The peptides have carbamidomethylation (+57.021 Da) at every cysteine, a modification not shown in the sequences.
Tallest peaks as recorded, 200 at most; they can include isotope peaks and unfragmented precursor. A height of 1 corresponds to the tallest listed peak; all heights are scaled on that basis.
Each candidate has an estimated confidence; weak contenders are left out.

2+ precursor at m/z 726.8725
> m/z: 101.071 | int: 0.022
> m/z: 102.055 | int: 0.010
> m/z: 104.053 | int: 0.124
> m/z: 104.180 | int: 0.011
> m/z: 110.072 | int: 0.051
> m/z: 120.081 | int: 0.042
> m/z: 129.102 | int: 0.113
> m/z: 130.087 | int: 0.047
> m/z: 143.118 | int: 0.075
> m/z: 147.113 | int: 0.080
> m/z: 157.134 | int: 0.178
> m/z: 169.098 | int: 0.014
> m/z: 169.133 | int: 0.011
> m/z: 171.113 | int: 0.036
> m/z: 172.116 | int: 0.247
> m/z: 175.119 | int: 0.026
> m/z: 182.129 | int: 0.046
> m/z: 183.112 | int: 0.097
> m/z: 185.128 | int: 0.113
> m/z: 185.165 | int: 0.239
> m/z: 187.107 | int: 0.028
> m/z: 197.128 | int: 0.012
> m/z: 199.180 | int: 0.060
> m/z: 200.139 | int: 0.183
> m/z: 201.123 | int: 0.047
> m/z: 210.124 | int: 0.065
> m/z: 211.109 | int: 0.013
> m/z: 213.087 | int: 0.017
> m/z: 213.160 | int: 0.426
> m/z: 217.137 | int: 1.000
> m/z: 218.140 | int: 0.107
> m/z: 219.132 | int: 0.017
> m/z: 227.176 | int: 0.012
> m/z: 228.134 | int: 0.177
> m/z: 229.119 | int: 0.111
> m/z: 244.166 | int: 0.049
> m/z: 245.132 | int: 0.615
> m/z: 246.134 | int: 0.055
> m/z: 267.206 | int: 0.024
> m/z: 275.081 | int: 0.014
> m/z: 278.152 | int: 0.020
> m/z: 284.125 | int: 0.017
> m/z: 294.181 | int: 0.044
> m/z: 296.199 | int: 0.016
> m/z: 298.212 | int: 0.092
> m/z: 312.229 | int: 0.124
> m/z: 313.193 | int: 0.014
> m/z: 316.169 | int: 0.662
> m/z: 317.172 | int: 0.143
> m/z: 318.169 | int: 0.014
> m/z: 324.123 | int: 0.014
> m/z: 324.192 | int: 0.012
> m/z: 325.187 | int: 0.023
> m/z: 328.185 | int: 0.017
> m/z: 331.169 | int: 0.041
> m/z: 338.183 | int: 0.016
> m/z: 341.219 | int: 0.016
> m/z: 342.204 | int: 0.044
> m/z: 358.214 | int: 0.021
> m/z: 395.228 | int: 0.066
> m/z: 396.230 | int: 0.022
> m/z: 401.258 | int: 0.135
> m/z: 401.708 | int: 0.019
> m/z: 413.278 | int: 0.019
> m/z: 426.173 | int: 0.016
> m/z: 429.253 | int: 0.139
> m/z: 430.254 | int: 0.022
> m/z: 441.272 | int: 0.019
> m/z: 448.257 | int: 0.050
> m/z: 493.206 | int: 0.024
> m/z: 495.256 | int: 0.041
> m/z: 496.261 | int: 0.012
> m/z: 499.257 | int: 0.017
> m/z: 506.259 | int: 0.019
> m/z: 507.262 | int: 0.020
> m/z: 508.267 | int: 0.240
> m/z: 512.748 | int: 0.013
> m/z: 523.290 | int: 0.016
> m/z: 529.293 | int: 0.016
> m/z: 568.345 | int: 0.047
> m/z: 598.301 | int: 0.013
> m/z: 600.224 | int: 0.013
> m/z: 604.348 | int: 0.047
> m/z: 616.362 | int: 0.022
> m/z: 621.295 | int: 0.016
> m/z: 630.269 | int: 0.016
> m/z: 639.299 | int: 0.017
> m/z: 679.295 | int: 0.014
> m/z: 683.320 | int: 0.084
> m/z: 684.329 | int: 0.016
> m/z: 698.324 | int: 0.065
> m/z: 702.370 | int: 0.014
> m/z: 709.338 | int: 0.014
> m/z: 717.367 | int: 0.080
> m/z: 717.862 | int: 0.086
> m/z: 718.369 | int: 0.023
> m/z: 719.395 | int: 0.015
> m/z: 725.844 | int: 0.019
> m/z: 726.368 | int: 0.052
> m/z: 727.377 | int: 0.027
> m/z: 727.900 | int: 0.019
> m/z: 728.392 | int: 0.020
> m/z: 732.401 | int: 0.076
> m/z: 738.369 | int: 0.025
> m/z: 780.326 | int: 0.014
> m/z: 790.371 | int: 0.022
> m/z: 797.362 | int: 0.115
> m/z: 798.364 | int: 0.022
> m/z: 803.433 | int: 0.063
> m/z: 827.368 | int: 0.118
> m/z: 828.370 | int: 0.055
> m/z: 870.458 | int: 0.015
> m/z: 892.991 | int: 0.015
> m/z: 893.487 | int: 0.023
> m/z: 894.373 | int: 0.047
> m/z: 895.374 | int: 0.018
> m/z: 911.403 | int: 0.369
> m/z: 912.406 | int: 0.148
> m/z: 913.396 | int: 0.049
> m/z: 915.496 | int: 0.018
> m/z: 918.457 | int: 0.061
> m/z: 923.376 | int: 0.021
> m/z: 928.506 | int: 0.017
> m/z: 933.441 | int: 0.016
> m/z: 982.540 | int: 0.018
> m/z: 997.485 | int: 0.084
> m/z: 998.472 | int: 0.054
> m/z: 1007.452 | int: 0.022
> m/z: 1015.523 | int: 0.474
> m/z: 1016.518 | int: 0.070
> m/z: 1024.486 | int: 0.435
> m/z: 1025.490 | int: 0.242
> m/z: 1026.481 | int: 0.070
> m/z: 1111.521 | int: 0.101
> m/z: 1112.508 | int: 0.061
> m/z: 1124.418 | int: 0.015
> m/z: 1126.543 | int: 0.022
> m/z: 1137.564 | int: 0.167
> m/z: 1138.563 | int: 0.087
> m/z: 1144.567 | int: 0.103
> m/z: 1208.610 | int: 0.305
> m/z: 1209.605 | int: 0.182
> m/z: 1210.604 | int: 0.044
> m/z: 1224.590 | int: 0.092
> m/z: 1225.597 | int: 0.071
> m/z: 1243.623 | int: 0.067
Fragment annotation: y1 147.11; y2 294.18; y3 395.23; y4 523.29; y5 683.32; y6 797.36; y7 911.40; y8 1024.49; y8++ 512.75; y9 1137.56; y10 1208.61; b2 245.13; b3 316.17; b4 429.25; y1-H2O 129.10; y1-NH3 130.09; y4-NH3 506.26; y7-NH3 894.37; a2 217.14; a4 401.26; precursor-H2O++ 717.86; internal-IA-CO 157.13; internal-IA 185.13; internal-II-CO 199.18; internal-IN-CO 200.14; internal-II 227.18; internal-IN 228.13; internal-NC 275.08; internal-IAI 298.21; internal-IIN 341.22; imm Q 101.07; imm M 104.05; imm F 120.08; a2 isotope 218.14; b2 isotope 246.13; b3 isotope 317.17; y3 isotope 396.23; b4 isotope 430.25; y5 isotope 684.33; precursor-H2O++ isotope 718.37; y6 isotope 798.36; y7-NH3 isotope 895.37; y7 isotope 912.41; y8 isotope 1025.49; y9 isotope 1138.56; y10 isotope 1209.61; y10 2nd isotope 1210.60
Likeliest peptide: MIAIINNCQTFK 0.99
Molecular formula: C63H105N17O18S2
Explained intensity: 57%
Species: Homo sapiens
Residues whose order the peaks leave open: M1-I2

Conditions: Sample source (organism): Homo sapiens. Ion dissociation was performed by HCD.